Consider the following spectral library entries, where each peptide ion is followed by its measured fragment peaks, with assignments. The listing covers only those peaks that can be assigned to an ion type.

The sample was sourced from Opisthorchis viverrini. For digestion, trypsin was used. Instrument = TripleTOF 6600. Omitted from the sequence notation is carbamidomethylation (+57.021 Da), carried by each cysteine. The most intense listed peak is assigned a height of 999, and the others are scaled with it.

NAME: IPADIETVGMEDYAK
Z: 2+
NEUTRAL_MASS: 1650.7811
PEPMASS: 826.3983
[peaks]
* 218.150 -> 158 <y2+>
* 284.125 -> 210 <internal-PAD>
* 381.215 -> 105 <y3+>
* 397.210 -> 473 <b4+>
* 510.301 -> 158 <b5+>
* 627.299 -> 149 <internal-PADIET>
* 639.345 -> 105 <b6+>
* 813.354 -> 473 <y7+>
* 817.398 -> 172 <parent-H2O++>
* 1013.434 -> 225 <y9+>
* 1142.506 -> 263 <y10+>
* 1156.574 -> 105 <b11+>
* 1255.597 -> 159 <y11+>
* 1370.651 -> 316 <y12+>
* 1441.679 -> 421 <y13+>
* 1538.674 -> 999 <y14+>
Estimated confidence: 99%